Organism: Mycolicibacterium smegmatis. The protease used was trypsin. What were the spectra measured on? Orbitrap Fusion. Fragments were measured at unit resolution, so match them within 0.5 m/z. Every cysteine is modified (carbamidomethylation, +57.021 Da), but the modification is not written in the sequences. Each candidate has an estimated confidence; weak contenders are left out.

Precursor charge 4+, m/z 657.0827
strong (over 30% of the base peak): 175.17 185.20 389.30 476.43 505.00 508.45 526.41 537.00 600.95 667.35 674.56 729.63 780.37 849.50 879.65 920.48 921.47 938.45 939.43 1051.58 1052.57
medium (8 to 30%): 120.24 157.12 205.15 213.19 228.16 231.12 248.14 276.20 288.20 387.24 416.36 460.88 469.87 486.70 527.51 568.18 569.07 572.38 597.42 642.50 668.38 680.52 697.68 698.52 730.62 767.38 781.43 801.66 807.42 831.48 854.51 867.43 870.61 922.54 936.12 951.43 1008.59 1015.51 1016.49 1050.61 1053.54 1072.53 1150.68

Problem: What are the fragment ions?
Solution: y1 (175.17), y2 (288.20), y3 (389.30), y4 (526.41), y5 (597.42), y7 (831.48), y7++ (416.36), y9 (1015.51), y9++ (508.45), y10 (1072.53), y10++ (537.00), y11++ (572.38), y12++ (600.95), y13++ (674.56), b5 (568.18), b6 (667.35), b8 (867.43), b9 (938.45), b9++ (469.87), b10 (1051.58), b11 (1150.68), b17++ (854.51), b21++ (1050.61), y1-H2O (157.12), b9-H2O (920.48), b7 or b23+++ (780.37), immonium F (120.24), y4 isotope (527.51), b6 isotope (668.38), b9-H2O isotope (921.47), b9 isotope (939.43), y9 isotope (1016.49), b10 isotope (1052.57)

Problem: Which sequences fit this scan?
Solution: SLDHDVLSALVQFGAGPSSM(+15.99)AHTIR (confidence 99%)